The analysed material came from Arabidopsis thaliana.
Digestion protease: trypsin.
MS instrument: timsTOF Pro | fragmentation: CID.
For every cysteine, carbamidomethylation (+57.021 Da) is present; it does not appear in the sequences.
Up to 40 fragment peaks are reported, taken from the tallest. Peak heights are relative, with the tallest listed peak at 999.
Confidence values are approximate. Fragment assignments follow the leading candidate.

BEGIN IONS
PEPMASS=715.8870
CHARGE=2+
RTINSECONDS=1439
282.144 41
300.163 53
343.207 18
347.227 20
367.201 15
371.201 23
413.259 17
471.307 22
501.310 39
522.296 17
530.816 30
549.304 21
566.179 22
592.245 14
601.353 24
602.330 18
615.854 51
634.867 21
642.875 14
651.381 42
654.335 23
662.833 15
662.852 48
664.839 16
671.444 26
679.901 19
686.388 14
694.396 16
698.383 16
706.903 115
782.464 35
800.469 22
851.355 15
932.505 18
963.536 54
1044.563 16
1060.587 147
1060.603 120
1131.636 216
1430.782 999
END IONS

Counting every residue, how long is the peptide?
13 residues in total.

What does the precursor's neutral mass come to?
It comes to 1429.759 Da, via (m/z − 1.00728) × 2.

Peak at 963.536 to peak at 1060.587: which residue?
The gap comes to 97.051. The residue that fits is proline (P), residue mass 97.053.

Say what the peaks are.
347.227: y3
800.469: y7
963.536: y8
1060.587: y9
1131.636: y10
615.854: y11^2+
651.381: y12^2+
300.163: b3
371.201: b4
782.464: y7-18
282.144: b3-18
1430.782: parent

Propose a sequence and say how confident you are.
EAVAPYERPALSK, near certain

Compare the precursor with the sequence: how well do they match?
The error is +2.0 ppm relative to the theoretical m/z of 715.8855.

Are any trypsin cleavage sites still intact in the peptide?
None.

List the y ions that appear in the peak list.
y3, y7, y8, y9, y10, y11 and y12.

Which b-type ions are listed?
b3 and b4.